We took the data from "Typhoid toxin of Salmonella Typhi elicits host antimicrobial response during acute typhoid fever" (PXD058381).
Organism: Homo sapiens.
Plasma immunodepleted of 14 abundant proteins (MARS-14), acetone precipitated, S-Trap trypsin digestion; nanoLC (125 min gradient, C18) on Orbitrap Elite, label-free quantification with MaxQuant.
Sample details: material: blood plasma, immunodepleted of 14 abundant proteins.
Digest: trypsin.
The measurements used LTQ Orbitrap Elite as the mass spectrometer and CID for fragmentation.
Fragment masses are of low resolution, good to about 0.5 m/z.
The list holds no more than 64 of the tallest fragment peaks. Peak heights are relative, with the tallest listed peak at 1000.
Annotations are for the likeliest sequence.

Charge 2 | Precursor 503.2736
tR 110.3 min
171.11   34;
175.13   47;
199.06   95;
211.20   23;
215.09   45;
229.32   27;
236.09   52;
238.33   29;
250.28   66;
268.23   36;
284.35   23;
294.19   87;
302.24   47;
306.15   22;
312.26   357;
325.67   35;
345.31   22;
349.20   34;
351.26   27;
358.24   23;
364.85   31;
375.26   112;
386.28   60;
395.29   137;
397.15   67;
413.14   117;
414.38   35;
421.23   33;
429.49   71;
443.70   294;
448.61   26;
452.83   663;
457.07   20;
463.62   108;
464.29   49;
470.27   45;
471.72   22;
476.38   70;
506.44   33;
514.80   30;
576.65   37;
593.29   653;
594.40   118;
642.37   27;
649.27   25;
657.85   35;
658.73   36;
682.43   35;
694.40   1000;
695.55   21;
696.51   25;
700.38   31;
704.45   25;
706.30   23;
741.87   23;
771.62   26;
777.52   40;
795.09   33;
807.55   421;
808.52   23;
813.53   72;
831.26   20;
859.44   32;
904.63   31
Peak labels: 694.40 y6; 452.83 y8²⁺; 593.29 y5; 807.55 y7; 312.26 b3; 443.70 y8-H2O²⁺; 395.29 b4-H2O; 594.40 y5 M+1; 413.14 b4; 375.26 y3; 199.06 b2; 294.19 b3-H2O; 813.53 b8-H2O; 175.13 y1; 171.11 a2; 700.38 b7-H2O; 808.52 y7 M+1; 358.24 y3-NH3; 695.55 y6 M+1
Possible identities:
1. TPLTSMSIR 99%
Modifications: none | Calculated monoisotopic mass: 1004.5325 Da | Precursor mass error: +0.2 ppm | Intensity explained: 72% | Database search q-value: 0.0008 | Protein match: Inter-alpha-trypsin inhibitor heavy chain H1 (ITIH1, P19827) | Residues: 604-612 | Protein's organism: Homo sapiens | Residues the ladder does not order: S5-M6, S7-I8